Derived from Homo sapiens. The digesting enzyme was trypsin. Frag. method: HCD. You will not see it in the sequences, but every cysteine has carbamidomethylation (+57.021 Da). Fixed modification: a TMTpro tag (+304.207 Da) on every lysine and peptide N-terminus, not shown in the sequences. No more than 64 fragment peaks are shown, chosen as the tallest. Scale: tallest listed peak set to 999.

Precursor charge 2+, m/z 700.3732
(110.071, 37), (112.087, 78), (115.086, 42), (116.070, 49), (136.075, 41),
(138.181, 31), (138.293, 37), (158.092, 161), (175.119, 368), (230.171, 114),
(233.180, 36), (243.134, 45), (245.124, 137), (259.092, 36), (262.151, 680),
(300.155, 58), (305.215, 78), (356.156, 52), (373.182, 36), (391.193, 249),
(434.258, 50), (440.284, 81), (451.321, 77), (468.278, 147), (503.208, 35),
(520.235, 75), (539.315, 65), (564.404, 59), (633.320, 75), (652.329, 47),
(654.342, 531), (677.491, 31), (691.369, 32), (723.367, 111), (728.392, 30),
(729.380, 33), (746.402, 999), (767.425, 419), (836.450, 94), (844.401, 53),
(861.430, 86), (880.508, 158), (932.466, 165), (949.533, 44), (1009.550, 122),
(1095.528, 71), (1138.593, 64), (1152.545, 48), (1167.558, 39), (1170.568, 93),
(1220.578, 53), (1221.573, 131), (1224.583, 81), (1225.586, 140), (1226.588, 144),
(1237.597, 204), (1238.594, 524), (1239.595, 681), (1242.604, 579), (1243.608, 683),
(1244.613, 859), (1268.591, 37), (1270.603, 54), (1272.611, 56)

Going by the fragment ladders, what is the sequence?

From precursor m/z 700.3732 and charge 2+, the neutral mass comes to 1398.732 Da.

y series (read from the C-terminus; start 19.018, water plus a proton):
y1 175.119: +156.101 = R
y2 262.151: +87.032 = S
y3 391.193: +129.042 = E
y4 520.235: +129.042 = E
y5 633.320: +113.085 = L/I
y6 746.402: +113.082 = L/I
y7 861.430: +115.028 = D
y8 932.466: +71.036 = A
Taking the last y ion from MH+ leaves 467.27 = Y with the terminal +304.21

Starting from a proton (1.007), the b series reads from the N-terminus:
b1 468.278: +467.271 = Y with the terminal +304.21
b2 539.315: +71.037 = A
b3 654.342: +115.027 = D
b4 767.425: +113.083 = L/I
b5 880.508: +113.083 = L/I
b6 1009.550: +129.042 = E
b7 1138.593: +129.043 = E
Delta mass, final b ion to full peptide (MH+ minus water): 243.14 = possibly R + S (order not shown)

Assigned peptide YADLLEESR, theoretical mass 1398.732 Da. Telling L from I takes more than these masses.

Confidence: 99%
Peak labels:
y1	175.119
y2	262.151
y3	391.193
y4	520.235
y5	633.320
y6	746.402
y7	861.430
y8	932.466
b1	468.278
b2	539.315
b3	654.342
b4	767.425
b5	880.508
b6	1009.550
b7	1138.593
y1-NH3	158.092
y2-NH3	245.124
y3-H2O	373.182
y4-NH3	503.208
y6-H2O	728.392
y6-NH3	729.380
y7-NH3	844.401
a1	440.284
prec-H2O++	691.369
internal LE	243.134
internal EE	259.092
internal ADL	300.155
imm(R-NH3)	112.087
imm(Y)	136.075
tag ion	305.215